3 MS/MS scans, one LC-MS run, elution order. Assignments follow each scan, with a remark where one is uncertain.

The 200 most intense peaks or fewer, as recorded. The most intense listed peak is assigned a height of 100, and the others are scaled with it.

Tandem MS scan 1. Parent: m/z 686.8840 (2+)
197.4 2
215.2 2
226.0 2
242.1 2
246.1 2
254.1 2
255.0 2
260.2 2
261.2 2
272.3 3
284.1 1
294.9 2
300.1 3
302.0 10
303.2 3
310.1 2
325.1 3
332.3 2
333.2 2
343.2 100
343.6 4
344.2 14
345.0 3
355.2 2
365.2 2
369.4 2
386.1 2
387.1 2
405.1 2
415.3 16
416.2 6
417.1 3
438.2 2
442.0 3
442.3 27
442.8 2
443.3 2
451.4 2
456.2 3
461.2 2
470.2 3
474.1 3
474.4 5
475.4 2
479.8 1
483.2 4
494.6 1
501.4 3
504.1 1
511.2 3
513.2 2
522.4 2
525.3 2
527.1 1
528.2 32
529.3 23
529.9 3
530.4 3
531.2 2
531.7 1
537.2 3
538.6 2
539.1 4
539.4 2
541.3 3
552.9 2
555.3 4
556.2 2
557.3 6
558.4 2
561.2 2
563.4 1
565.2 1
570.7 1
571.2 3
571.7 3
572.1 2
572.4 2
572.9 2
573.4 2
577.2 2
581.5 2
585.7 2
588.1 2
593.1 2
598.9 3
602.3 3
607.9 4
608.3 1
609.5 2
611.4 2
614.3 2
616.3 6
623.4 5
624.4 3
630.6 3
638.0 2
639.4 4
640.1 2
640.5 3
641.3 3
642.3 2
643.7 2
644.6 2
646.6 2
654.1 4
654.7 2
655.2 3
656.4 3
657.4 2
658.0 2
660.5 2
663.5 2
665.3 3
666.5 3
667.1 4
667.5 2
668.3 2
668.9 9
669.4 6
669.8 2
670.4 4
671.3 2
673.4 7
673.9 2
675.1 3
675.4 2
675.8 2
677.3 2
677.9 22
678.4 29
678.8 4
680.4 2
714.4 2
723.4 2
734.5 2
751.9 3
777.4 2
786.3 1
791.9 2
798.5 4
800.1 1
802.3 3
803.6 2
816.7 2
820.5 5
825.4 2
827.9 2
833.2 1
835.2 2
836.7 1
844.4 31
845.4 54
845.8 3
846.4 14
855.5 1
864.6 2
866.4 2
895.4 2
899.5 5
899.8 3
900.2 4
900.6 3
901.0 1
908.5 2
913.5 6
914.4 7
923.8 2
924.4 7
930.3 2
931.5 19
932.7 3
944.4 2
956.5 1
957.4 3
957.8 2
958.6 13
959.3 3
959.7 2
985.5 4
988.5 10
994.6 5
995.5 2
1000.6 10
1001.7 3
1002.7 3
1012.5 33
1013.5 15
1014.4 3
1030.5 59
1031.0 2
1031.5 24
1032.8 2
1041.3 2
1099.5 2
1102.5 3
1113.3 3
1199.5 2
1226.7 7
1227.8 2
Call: TGTLTTDQLVPVK, very strong, 99%
Peak identities: y3 343.2, b10 1030.5, b10-H2O 1012.5, y4 442.3, parent-H2O²⁺ 677.9, b9 931.5, y9 1000.6, b12 1226.7, b9-NH3 914.4, b9-H2O 913.5, y8 899.5, y5 555.3, y7 798.5, b5-H2O 456.2, y9 isotope 1001.7, b12 isotope 1227.8, y5 isotope 556.2

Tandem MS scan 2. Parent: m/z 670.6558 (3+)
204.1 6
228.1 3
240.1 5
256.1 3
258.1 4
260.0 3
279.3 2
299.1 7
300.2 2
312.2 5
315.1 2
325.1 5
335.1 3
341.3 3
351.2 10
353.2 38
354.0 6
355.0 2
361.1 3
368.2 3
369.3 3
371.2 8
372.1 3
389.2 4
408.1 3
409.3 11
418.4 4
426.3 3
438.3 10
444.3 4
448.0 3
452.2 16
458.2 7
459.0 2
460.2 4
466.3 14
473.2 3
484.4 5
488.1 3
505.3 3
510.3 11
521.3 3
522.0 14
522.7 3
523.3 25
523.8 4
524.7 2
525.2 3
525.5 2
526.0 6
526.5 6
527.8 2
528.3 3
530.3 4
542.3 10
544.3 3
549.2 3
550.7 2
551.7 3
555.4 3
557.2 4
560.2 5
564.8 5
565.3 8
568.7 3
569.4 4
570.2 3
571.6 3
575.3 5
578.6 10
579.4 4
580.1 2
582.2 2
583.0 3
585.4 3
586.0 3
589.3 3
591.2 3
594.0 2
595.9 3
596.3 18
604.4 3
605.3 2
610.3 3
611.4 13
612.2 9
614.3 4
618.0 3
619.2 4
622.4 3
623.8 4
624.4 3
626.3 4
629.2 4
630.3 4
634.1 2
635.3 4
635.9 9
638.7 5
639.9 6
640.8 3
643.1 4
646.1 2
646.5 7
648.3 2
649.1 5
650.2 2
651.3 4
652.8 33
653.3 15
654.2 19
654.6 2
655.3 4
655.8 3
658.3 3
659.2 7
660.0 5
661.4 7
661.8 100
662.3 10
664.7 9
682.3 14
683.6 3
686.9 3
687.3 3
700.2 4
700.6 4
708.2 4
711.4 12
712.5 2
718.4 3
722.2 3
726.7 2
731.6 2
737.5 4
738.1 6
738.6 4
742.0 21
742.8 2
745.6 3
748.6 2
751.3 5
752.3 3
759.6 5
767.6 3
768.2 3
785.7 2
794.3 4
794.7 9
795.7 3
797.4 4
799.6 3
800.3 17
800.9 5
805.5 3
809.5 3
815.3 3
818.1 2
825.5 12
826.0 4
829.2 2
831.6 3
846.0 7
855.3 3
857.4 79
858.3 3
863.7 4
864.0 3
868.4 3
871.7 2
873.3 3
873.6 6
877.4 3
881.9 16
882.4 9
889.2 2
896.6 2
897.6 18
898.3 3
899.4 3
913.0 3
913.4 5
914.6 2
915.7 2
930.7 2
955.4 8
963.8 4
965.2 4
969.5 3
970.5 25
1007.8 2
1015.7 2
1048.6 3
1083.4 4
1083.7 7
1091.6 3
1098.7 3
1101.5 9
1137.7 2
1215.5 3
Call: SC[Carbamidomethyl]IDIRPEEDIATTYAR, weak, 45%; or another sequence or form, weak, 55%
Peak identities: b13-H2O²⁺ 742.0, y15²⁺ 881.9, y6 682.3, y5 611.4, y14²⁺ or b7-NH3 825.5, y12²⁺ 711.4, y3 409.3, y4 510.3, b5 589.3

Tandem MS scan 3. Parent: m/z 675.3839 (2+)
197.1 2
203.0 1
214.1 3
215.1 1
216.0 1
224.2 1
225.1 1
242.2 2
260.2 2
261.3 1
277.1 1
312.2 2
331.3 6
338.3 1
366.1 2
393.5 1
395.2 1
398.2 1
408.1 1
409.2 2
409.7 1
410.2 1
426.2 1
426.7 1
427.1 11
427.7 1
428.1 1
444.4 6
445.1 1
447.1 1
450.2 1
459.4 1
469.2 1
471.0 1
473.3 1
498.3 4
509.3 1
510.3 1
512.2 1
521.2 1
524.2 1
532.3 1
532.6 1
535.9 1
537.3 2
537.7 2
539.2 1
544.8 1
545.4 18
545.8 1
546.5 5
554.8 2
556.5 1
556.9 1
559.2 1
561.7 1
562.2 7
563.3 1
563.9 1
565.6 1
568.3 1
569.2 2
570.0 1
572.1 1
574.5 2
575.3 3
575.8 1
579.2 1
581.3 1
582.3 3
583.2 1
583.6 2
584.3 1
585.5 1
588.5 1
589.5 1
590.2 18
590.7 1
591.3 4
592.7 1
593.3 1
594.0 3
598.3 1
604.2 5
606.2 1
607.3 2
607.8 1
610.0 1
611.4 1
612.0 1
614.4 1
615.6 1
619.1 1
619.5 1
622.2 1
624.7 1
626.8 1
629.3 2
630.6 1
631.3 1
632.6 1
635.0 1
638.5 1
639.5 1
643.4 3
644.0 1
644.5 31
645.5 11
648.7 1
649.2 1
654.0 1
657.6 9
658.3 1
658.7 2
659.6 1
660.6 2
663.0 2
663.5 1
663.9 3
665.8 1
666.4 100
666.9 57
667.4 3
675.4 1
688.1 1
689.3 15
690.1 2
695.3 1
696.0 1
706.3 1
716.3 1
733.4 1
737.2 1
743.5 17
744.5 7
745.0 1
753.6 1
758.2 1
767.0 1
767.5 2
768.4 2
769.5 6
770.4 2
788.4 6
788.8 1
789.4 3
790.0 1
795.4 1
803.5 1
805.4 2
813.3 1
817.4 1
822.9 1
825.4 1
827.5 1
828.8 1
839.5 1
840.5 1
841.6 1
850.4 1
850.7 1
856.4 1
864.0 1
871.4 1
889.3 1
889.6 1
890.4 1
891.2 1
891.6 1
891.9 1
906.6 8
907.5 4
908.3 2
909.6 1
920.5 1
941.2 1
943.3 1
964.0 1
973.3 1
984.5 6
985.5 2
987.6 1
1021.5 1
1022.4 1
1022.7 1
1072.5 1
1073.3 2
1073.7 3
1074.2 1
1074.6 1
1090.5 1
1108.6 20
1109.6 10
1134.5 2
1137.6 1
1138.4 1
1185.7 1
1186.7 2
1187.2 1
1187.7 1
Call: not identified

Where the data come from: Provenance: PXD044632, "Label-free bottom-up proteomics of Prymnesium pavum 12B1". Organism of origin: Prymnesium parvum. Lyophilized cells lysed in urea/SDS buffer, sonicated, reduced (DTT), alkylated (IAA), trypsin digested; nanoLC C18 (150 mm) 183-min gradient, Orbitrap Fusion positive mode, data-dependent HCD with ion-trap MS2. Recorded for this sample: strain: 12B1; material: lyophilized cell pellet; extract: tryptic peptides (urea/SDS lysate). Protease for the digest: trypsin. Instrument = Orbitrap Fusion; fragmentation = CID. Fragment m/z values are accurate only to about 0.5.